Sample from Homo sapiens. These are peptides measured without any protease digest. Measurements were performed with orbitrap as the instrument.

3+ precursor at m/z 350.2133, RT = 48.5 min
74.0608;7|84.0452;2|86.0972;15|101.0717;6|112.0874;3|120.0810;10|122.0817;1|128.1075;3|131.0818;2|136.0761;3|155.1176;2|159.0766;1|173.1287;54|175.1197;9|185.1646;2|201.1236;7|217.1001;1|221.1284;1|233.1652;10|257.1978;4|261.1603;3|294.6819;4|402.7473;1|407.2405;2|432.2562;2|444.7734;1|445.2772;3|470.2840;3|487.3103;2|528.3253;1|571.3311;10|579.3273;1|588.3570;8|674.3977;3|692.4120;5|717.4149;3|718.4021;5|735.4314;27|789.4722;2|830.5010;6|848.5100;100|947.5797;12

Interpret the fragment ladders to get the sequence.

Precursor: m/z 350.2133; charge: 3+; neutral mass: 1047.618 Da.

For the y series, read from the C-terminus and start from water plus a proton (19.018):
y1 175.1197: +156.1019 = R
y ion 487.3103: +312.1906 = a gap consistent with R + R
y ion 588.3570: +101.0467 = T
y ion 735.4314: +147.0744 = F
y ion 848.5100: +113.0786 = L/I
y ion 947.5797: +99.0697 = V
Remaining mass between the last y ion and MH+: 101.05 = T

Combined: TVLFT(312.1906 Da)R. These steps give only the mass of each gap. Read L as L or I.

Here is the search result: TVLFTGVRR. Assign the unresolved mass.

312.1906 Da is GVR, whose residues add up to 312.191.
The peptide's calculated mass is 1047.619 Da.

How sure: 99%
What each peak is: y1 = 175.1197, y4 = 487.3103, y5 = 588.3570, y5 2+ = 294.6819, y6 = 735.4314, y7 = 848.5100, y8 = 947.5797, b2 = 201.1236, y4-NH3 = 470.2840, y5-NH3 = 571.3311, y6-H2O = 717.4149, y7-H2O = 830.5010, a1 = 74.0608, a2 = 173.1287, internal TG-CO = 131.0818, internal TG = 159.0766, internal LF-CO = 233.1652, internal LF = 261.1603, imm. L/I = 86.0972, imm. R-NH3 = 112.0874, imm. F = 120.0810